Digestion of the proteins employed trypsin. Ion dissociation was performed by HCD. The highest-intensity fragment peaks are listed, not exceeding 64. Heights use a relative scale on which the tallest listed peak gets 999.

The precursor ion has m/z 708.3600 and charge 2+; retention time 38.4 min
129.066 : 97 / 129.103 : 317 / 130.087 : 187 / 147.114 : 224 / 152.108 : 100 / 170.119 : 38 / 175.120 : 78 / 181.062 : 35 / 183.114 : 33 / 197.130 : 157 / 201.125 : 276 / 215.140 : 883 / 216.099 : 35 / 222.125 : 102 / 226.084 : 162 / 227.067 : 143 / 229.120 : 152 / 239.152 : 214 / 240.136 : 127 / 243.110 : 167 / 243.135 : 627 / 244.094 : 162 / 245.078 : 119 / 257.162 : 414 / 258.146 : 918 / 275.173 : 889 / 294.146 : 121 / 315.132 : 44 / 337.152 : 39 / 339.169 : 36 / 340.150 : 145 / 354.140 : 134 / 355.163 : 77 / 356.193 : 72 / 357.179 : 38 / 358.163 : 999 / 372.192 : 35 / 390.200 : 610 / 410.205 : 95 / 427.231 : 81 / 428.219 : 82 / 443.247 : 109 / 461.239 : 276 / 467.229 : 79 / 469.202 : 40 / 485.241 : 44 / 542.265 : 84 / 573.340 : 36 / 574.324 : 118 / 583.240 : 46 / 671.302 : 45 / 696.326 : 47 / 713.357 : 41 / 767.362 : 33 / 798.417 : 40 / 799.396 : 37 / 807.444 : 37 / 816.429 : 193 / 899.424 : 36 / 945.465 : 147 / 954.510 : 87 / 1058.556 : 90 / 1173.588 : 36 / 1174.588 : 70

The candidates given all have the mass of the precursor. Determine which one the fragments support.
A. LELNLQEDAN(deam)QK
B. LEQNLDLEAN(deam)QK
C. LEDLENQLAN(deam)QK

Option: C; peptide: LEDLENQLAN(deam)QK. b and y ions that find a matching peak: 6 for A, 8 for B and 11 for C.

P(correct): 0.99
Peak annotations: 358.163 -> b3 | 258.146 -> y2-NH3 | 275.173 -> y2 | 215.140 -> a2 | 243.135 -> b2 | 390.200 -> y3 | 257.162 -> y2-H2O | 129.103 -> y1-H2O | 461.239 -> y4 | 201.125 -> int(DL-CO) | 147.114 -> y1 | 816.429 -> y7 | 130.087 -> y1-NH3 | 243.110 -> int(NQ) | 226.084 -> int(EN-H2O) | 244.094 -> int(EN) | 229.120 -> int(DL) | 945.465 -> y8 | 340.150 -> b3-H2O | 227.067 -> int(ED-H2O) | 245.078 -> int(ED) | 574.324 -> y5 | 1058.556 -> y9 | 428.219 -> int(QLAN(deam)) | 427.231 -> int(NQLA) | 356.193 -> int(NQL) | 696.326 -> b6-H2O | 485.241 -> int(LENQ) | 315.132 -> int(AN(deam)Q) | 357.179 -> int(LEN) | 799.396 -> y7-NH3 | 339.169 -> int(LEN-H2O) | 1173.588 -> y10 | 216.099 -> int(EN-CO) | 372.192 -> y3-H2O